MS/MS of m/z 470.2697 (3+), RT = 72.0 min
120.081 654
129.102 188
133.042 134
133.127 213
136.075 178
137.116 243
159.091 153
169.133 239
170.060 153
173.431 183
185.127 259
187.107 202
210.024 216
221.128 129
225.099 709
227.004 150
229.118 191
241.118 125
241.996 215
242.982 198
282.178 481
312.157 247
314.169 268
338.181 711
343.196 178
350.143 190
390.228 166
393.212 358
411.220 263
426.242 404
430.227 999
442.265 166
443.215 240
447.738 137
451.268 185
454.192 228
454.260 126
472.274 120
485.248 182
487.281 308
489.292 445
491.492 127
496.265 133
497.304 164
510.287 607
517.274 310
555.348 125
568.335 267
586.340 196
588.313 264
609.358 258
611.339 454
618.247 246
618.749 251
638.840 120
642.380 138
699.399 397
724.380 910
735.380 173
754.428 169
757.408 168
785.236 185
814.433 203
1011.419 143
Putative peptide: EK(+4)QVPVDVVEMK(+4)
P(correct): 99%
Modifications: a SILAC label on K2 and a SILAC label on K12
Precursor error: -0.7 ppm
Bonds covered: 8 of 11
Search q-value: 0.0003
Protein: Eukaryotic translation initiation factor 3 subunit B (EIF3B, P55884)
Neutral mass: 1407.787 Da
Fragment assignments: 133.127 y1-H2O, 187.107 b3-NH3²⁺, 282.178 y2, 312.157 PVD internal, 314.169 VDV internal, 390.228 b3, 393.212 y3-H2O, 411.220 y3, 443.215 DVVE internal, 472.274 b4-NH3, 489.292 b4, 510.287 y4, 568.335 b5-H2O, 586.340 b5, 609.358 y5, 724.380 y6

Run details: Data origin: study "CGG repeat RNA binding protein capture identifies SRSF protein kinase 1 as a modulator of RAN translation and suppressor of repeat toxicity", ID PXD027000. Sample species: Homo sapiens. Digested with trypsin. The mass spectrometer used was Orbitrap Fusion, with HCD as the fragmentation method.